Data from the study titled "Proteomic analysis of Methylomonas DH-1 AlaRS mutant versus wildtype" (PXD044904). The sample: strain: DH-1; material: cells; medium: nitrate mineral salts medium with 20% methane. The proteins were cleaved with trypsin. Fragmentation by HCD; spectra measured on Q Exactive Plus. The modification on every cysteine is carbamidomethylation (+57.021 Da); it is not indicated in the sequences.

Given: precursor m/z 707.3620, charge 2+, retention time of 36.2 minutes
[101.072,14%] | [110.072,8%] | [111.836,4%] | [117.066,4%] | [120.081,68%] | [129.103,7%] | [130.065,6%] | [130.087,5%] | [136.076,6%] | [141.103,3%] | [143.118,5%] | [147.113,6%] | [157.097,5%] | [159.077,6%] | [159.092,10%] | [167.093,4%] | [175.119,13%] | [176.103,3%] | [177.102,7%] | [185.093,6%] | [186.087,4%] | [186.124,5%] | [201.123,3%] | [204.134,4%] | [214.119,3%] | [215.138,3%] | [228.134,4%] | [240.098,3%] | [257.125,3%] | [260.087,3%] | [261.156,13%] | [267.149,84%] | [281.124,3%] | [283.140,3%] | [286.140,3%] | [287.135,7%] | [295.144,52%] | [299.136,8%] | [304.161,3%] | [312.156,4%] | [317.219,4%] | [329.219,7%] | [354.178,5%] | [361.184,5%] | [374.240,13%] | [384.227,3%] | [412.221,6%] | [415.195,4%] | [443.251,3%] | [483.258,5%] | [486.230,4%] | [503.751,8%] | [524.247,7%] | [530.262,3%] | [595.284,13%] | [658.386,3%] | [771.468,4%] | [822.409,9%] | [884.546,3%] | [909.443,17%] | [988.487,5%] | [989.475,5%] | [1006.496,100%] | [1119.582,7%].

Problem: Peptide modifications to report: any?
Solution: No, none.

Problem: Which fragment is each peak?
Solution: 175.119: y1 +R, 304.161: y2 +E, 361.184: y3 +G, 524.247: y4 +Y, 595.284: y5 +A, 822.409: y7 +NL, 909.443: y8 +S, 1006.496: y9 +P, 503.751: y9++, 1119.582: y10 +I, 295.144: b2 +FF, 287.135: y2-NH3, 988.487: y9-H2O, 989.475: y9-NH3, 267.149: a2, 157.097: internal PS-CO, 185.093: internal PS, 228.134: internal NL, 281.124: internal PSN-H2O, 299.136: internal PSN, 412.221: internal IPSN, 483.258: internal PSNLA, 120.081: imm. F, 136.076: imm. Y

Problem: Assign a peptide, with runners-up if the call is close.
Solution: FFIPSNLAYGER (near certain)

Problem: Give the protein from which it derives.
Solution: Peptidyl-prolyl cis-trans isomerase (A1332_01065, A0A177MMH2, Methylomonas methanica), residues 128 to 139 (shared; other genes: 2).

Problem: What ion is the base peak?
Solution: The annotation at m/z 1006.496 is y9, which stands for the last 9 residues (PSNLAYGER), charge 1+.